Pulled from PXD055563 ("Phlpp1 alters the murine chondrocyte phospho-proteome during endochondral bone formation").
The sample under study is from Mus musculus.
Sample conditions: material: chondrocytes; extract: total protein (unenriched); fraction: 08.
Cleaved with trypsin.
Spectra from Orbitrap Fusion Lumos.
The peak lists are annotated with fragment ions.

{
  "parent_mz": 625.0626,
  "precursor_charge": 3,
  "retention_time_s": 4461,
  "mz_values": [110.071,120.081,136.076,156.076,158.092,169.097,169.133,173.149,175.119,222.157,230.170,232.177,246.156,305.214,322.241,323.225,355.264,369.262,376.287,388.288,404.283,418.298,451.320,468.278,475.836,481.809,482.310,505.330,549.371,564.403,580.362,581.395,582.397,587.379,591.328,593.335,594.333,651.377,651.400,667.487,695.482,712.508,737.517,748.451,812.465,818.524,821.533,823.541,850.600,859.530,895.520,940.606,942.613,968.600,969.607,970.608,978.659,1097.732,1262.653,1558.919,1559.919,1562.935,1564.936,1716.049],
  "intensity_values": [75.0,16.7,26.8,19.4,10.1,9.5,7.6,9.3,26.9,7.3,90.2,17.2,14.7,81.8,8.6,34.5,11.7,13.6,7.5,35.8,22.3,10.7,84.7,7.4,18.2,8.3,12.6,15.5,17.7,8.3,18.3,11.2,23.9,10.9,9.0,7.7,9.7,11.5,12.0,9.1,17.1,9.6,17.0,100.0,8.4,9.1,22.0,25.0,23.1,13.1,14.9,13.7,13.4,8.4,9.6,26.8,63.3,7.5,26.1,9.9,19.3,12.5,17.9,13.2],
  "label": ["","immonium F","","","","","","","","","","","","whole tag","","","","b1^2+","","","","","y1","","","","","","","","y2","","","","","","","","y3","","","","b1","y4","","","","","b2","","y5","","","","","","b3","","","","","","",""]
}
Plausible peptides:
1) (+304.21)-K(+304.21)LQFPAEK(+304.21): confident, 99%
PTMs: a TMTpro tag on the N-terminus, a TMTpro tag on K1 and a TMTpro tag on K8
Chemical formula: C69[13C]21H148N14[15N]6O21
Monoisotopic mass: 1872.1655 Da
Backbone bonds with an ion: 7 of 7
Neutral mass: 1872.166 Da